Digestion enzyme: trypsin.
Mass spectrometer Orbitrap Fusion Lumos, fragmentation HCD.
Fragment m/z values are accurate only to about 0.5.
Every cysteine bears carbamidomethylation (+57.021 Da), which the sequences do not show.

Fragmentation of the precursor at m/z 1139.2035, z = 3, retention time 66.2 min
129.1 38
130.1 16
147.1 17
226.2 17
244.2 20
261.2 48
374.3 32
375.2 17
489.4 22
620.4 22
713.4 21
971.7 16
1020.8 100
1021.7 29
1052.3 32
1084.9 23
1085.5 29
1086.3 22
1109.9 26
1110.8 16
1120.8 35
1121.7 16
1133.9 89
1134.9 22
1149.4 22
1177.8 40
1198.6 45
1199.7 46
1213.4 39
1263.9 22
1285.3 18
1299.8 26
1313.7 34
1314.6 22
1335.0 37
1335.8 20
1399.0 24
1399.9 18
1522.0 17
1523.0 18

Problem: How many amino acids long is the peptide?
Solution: Number of residues: 31.

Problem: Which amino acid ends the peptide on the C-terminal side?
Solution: Lysine (K)

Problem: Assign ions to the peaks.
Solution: 129.1: y1-18, 147.1: y1, 244.2: y2-17, 261.2: y2, 374.3: y3, 489.4: y4, 620.4: y5, 713.4: b6, 1020.8: b17(2+), 1052.3: y20(2+), 1120.8: b19(2+), 1149.4: b20(2+), 1177.8: b21(2+), 1198.6: b10, 1213.4: b22(2+), 1263.9: b23(2+), 1313.7: b11, 1314.6: b11+i, 1335.0: b25(2+), 1399.0: b26(2+), 1522.0: b28(2+)

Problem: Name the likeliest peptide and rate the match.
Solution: ARNELEQELDDLNDRLDEAGGATAAQMDLNK
ID confidence: 99%
Close rivals: nothing close

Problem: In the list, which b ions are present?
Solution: b6, b10, b11, b17, b19, b20, b21, b22, b23, b25, b26 and b28.

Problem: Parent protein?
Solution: Myosin heavy chain (A0A913XA98), residues 1121 to 1151 (not unique: other genes encoding it, 1).

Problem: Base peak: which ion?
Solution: m/z 1020.8 is identified as b17(2+), representing the first 17 residues (ARNELEQELDDLNDRLD), charge 2+.